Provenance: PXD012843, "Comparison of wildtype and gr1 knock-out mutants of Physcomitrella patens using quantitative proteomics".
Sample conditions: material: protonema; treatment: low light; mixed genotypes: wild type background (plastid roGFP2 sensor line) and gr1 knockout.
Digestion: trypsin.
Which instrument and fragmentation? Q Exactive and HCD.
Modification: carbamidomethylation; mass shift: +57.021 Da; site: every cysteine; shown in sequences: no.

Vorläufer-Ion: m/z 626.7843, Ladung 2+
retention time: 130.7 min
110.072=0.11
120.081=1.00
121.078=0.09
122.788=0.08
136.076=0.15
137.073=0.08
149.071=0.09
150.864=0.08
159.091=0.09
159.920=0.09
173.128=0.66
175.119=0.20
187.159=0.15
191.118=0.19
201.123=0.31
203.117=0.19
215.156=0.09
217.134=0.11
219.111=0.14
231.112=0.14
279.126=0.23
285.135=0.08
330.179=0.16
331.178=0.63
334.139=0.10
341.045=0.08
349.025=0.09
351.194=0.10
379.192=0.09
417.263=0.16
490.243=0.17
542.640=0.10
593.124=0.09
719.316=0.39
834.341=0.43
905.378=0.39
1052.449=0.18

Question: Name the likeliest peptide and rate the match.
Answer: SLFADGGDWER
ID confidence: 99%
Could also be: none

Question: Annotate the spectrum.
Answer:
175.119,y1
490.243,y3
719.316,y6
834.341,y7
905.378,y8
1052.449,y9
201.123,b2
330.179,b3-18
173.128,a2
334.139,internal FAD
120.081,immonium F
159.091,immonium W